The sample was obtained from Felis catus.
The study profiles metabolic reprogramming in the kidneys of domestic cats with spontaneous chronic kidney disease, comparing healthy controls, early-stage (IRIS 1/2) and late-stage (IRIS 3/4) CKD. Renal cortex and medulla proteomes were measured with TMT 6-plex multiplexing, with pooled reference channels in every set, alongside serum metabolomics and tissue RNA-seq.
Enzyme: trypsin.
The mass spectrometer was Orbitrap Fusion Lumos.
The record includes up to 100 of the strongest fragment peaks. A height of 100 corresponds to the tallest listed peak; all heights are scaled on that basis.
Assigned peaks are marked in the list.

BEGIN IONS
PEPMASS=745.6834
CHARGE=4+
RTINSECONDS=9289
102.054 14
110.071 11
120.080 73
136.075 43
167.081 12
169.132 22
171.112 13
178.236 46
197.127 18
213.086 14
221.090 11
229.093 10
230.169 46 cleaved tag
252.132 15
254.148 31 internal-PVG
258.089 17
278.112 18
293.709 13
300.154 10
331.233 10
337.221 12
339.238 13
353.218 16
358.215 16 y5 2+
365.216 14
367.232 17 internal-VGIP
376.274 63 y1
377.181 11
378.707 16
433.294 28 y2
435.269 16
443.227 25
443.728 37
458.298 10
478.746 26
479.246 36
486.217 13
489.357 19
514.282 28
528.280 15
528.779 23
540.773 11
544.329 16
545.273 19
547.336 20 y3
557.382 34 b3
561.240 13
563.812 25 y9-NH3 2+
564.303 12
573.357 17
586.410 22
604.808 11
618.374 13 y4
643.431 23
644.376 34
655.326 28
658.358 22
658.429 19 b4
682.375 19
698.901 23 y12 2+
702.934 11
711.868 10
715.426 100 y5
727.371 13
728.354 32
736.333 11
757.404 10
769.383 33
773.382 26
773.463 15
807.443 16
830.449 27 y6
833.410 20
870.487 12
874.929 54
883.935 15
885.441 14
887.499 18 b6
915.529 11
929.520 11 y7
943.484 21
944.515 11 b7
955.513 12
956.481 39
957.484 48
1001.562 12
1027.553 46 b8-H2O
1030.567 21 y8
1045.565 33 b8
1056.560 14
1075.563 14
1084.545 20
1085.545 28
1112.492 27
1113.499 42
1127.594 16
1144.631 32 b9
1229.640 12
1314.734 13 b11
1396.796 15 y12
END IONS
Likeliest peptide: [+229.1629]-TLITNDGTVLGVGIPVGITVDPANGK[+229.1629]
Confidence in the match: 99%
Share of listed intensity explained: 30%
Backbone bonds with an ion: 16 of 25
Source protein: EGF-like domain-containing protein (LRP2, A0ABI8A380)
Location: 1862-1887
Protein's organism: Felis catus
Neutral mass: 2978.704 Da
Stretches of unproven order: T1-I3, N5-D6, L10-G11, V12-I14, P15-I18